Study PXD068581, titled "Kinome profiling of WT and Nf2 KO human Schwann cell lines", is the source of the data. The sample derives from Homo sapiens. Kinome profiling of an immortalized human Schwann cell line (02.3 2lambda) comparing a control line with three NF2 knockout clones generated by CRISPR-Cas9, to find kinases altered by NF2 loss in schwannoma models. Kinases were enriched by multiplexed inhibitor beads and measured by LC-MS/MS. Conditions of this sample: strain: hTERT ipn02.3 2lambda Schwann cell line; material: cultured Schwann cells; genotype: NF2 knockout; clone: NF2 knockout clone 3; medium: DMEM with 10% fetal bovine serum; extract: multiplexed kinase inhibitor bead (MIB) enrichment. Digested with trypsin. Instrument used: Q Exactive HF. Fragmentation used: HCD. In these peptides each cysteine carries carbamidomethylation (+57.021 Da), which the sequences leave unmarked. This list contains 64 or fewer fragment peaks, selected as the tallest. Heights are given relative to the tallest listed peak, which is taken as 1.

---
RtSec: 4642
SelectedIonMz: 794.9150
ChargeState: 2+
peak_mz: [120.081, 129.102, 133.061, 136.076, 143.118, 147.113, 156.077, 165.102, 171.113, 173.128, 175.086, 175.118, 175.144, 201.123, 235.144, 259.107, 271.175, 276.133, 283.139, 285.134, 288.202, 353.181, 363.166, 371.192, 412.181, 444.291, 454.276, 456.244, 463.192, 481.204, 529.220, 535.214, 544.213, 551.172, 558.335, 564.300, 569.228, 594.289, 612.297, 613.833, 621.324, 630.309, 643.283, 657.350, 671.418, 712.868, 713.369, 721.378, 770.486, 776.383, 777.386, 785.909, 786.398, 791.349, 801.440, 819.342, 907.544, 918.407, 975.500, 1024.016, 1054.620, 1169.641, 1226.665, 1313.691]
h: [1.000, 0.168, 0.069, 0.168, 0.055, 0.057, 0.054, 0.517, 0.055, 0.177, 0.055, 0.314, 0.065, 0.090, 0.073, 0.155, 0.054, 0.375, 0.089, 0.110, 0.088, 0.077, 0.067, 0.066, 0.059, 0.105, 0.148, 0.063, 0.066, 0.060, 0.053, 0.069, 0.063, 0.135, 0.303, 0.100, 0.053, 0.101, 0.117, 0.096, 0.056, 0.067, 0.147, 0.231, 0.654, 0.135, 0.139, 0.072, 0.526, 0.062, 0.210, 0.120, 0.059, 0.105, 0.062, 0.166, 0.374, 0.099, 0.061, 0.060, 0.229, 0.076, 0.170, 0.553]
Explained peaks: 120.081 (imm(F)), 671.418 (y6), 1313.691 (y12), 770.486 (y7), 276.133 (b2), 907.544 (y8), 175.118 (y1), 558.335 (y5), 657.350 (y12^2+), 1054.620 (y9), 1226.665 (y11), 819.342 (b7), 259.107 (b2-NH3), 454.276 (y8^2+), 713.369 (y13-NH3^2+ isotope), 712.868 (y13-NH3^2+), 785.909 (precursor-H2O^2+), 285.134 (internal FH), 791.349 (a7), 444.291 (y4), 918.407 (b8), 613.833 (y11^2+), 288.202 (y2), 1169.641 (y10), 721.378 (y13^2+), 535.214 (b5), 363.166 (b3), 786.398 (precursor-NH3^2+), 271.175 (y2-NH3)
Match: FQSGDFHVINGVLR - very strong, 99%
PTMs: none
Formula: C72H109N21O20
Calculated mass: 1587.8158 Da
Mass error: -0.2 ppm
Matched intensity: 66%
Organism: Homo sapiens
Observed mass: 1587.815 Da